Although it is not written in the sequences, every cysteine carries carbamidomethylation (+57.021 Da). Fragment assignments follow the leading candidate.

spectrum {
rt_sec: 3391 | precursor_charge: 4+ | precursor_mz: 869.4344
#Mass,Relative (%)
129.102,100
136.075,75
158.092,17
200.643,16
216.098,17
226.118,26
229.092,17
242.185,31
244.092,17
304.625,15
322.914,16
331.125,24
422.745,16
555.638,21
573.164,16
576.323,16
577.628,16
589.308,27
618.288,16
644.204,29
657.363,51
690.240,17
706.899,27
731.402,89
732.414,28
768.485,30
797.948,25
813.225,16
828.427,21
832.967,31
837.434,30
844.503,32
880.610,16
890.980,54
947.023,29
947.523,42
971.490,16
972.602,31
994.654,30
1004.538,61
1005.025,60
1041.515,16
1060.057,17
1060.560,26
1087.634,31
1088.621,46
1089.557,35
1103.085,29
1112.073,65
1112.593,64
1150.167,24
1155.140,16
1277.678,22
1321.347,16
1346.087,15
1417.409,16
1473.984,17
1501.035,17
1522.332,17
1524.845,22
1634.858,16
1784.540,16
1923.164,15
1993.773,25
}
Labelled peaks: {"y7+": 731.402, "y8+": 844.503, "y8++": 422.745, "y9+": 972.602, "y10+": 1087.634, "y15++": 832.967, "y15+++": 555.638, "y17++": 947.023, "y18++": 1004.538, "y20++": 1112.073, "b2+": 242.185, "b6+": 732.414, "b9+": 1089.557, "y1-NH3+": 158.092, "y6-NH3+": 657.363, "y13-H2O++": 706.899, "y19-NH3++": 1060.057, "y20-H2O++": 1103.085, "b7-H2O+": 828.427, "b10-NH3++": 618.288, "immonium Y": 136.075, "y17++ M+1": 947.523, "y19-NH3++ M+1": 1060.560}
Plausible peptides:
1) LKTQFNNNEYSQDLDAYNTKDKIGVELTGR [good]
PTMs: none
Molecular formula: C150H236N42O53
Calculated monoisotopic mass: 3473.7063 Da
Error: +0.6 ppm
Share of listed intensity explained: 44%
Backbone bonds with an ion: 11 of 29
Protein match: Apolipoprotein B-100 (APOB, P04114)
Location: 1983-2012
Taxon: Homo sapiens
Residues whose order the peaks leave open: L1-K2, T3-N6, N7-E9, S11-Q12, L14-D15, A16-K20, G24-R30

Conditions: Sample from Homo sapiens. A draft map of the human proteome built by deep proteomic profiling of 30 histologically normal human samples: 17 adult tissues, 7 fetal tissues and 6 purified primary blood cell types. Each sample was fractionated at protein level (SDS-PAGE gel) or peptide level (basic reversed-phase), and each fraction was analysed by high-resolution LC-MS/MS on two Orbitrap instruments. Experimental condition: clinical group: histologically normal; time: fetal; material: gut; extract: basic reversed-phase peptide fractionation; method: basic reversed-phase fractionation, LTQ Orbitrap Elite; fraction: 10. Protein cleavage by trypsin. Fragmentation: HCD.